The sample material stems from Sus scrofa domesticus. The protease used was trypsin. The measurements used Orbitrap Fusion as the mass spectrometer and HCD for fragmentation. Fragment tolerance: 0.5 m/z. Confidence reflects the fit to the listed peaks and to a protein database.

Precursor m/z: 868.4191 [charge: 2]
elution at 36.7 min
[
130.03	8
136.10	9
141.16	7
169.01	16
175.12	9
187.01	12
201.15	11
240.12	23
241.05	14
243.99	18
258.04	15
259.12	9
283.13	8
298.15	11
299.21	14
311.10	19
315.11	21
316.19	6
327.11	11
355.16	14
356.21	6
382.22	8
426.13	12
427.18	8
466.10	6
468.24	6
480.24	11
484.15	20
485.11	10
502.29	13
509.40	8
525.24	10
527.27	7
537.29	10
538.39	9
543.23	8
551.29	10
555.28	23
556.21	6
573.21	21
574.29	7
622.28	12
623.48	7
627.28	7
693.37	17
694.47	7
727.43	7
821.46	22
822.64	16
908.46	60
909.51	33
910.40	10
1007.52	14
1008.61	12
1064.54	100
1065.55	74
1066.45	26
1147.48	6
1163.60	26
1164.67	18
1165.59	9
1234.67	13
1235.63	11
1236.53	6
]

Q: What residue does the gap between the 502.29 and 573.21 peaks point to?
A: Observed 70.92, residue mass 71.04, matched to alanine (A).

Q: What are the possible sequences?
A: EEGGEAVGVSGAAAASAFR
Reliability: 99%

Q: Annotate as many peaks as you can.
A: 1064.54 is y12, 1065.55 is y12 M+1, 908.46 is y10, 909.51 is y10 M+1, 1163.60 is y13, 555.28 is b6-H2O, 821.46 is y9, 573.21 is b6, 484.15 is b5-H2O, 1164.67 is y13 M+1, 693.37 is y7, 1007.52 is y11, 355.16 is b4-H2O, 1234.67 is y14, 502.29 is b5, 622.28 is y6, 1008.61 is y11 M+1, 1235.63 is y14 M+1, 298.15 is b3-H2O, 480.24 is y4, 551.29 is y5, 175.12 is y1, 259.12 is b2, 574.29 is b6 M+1, 694.47 is y7 M+1, 623.48 is y6 M+1

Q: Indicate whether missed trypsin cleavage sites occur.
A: No missed cleavages.